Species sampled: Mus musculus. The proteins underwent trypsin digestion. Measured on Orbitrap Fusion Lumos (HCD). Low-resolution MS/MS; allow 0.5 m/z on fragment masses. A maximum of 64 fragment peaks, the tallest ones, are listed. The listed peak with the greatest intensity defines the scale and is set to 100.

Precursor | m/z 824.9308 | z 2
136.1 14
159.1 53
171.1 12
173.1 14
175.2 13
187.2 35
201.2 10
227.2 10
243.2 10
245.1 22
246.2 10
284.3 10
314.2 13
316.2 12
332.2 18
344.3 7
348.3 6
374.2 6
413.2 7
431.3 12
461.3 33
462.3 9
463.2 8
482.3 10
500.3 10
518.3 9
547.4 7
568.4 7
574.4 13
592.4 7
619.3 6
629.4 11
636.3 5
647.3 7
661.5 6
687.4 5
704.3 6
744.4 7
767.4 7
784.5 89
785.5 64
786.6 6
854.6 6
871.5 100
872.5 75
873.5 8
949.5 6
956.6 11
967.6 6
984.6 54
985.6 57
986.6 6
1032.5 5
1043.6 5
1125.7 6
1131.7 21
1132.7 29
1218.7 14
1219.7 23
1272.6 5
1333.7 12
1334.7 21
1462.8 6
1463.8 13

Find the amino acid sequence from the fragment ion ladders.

The precursor m/z of 824.9308 at charge 2+ translates to a neutral mass of 1647.847 Da.

y ions: C-terminus first, starting mass water plus a proton (19.018):
y1 175.2: +156.2 = R
y2 246.2: +71.0 = A
y3 374.2: +128.0 = K/Q
y4 461.3: +87.1 = S
y5 574.4: +113.1 = L/I
y6 687.4: +113.0 = L/I
y7 784.5: +97.1 = P
y8 871.5: +87.0 = S
y9 984.6: +113.1 = L/I
y10 1131.7: +147.1 = F
y11 1218.7: +87.0 = S
y12 1333.7: +115.0 = D
y13 1462.8: +129.1 = E
Between the last y ion and the whole peptide (MH+): 186.1 = a gap that could be W, or A + D, or E + G, or S + V

Stepping through the b ions from the N-terminus, beginning from a proton (1.007):
b? 187.2: +186.2 = a gap that could be W, or A + D, or E + G, or S + V
b? 316.2: +129.0 = E
b? 431.3: +115.1 = D
b? 518.3: +87.0 = S

Putting the steps together: <186.2>EDSFLSPLLS(K/Q)AR. This is not a full sequence. L = Leu or Ile.

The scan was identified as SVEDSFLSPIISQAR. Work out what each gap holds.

- SV: calculated 186.100, observed 186.2
Its calculated mass is 1647.847 Da, and the precursor gives 1647.847.

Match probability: 99%
Identified fragments:
175.2	y1 +R
246.2	y2 +A
374.2	y3 +Q
461.3	y4 +S
574.4	y5 +I
687.4	y6 +I
784.5	y7 +P
871.5	y8 +S
984.6	y9 +L
1131.7	y10 +F
1218.7	y11 +S
1333.7	y12 +D
1462.8	y13 +E
187.2	b2 +SV
316.2	b3 +E
431.3	b4 +D
518.3	b5 +S
767.4	y7-17
854.6	y8-17
967.6	y9-17
413.2	b4-18
500.3	b5-18
647.3	b6-18
159.1	a2
462.3	y4+i